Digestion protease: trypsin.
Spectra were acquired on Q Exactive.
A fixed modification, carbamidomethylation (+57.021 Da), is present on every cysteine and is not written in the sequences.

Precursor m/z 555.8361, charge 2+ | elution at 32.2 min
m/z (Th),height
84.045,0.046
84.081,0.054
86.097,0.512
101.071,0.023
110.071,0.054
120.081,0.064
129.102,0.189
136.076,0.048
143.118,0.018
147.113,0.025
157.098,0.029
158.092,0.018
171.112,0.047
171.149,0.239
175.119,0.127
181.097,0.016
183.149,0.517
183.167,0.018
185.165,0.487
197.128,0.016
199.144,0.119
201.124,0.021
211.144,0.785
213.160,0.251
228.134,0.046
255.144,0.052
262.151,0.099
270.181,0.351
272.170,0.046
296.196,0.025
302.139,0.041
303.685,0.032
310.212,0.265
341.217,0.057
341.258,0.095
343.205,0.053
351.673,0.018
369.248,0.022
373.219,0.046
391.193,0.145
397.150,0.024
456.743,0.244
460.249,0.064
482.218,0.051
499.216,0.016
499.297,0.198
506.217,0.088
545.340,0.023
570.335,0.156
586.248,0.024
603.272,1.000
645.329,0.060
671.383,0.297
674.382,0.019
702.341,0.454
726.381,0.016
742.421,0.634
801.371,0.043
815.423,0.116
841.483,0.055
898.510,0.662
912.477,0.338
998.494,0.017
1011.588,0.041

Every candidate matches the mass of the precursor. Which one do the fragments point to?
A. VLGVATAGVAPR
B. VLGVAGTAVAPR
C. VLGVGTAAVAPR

Selected: A, VLGVATAGVAPR.

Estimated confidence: 0.99
Peak assignments:
m/z 898.510: y10
m/z 742.421: y8
m/z 86.097: L/I immonium
m/z 185.165: a2
m/z 270.181: b3
m/z 671.383: y7
m/z 213.160: b2
m/z 499.297: y5
m/z 129.102: internal GV-CO
m/z 570.335: y6
m/z 175.119: y1
m/z 341.217: internal LGVA
m/z 841.483: y9
m/z 343.205: y3
m/z 255.144: y2-NH3
m/z 171.112: internal LG
m/z 272.170: y2
m/z 228.134: internal GVA
m/z 1011.588: y11
m/z 157.098: internal GV
m/z 369.248: b4
m/z 158.092: y1-NH3
m/z 143.118: internal LG-CO
Further peaks fit a co-eluting peptide: VVPIVPDESR/2 at m/z 555.81, with b2 199.144, y2 262.151, b3 296.196, y3 391.193, y4 506.217, y5 603.272, y6 702.341, y7 815.423, y8 912.477